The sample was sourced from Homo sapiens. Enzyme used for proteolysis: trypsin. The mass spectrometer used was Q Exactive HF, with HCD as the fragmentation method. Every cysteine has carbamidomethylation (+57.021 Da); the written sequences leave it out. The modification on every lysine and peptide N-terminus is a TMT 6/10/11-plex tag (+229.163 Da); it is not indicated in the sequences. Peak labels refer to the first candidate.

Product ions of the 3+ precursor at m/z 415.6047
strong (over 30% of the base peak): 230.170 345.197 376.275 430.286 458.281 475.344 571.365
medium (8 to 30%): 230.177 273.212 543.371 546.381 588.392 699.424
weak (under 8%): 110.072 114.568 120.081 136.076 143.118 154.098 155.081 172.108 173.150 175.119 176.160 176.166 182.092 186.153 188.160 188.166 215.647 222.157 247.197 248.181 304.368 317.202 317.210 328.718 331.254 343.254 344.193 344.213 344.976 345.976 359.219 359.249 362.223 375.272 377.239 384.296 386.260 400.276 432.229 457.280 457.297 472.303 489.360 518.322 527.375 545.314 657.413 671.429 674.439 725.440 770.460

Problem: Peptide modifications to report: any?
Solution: None.

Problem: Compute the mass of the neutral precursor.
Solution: 1243.792 Da; that is (m/z − 1.00728) times 3.

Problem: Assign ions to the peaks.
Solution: {"376.28": "y1", "475.34": "y2", "546.38": "y3", "674.44": "y4", "345.20": "b1", "458.28": "b2", "571.37": "b3", "699.42": "b4", "770.46": "b5", "359.25": "y1-NH3", "657.41": "y4-NH3", "317.20": "a1", "430.29": "a2", "543.37": "a3", "671.43": "a4", "230.17": "intact tag"}

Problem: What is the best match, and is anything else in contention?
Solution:
1. DILQAVK - very strong, 99%

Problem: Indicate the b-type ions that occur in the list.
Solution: b1, b2, b3, b4 and b5.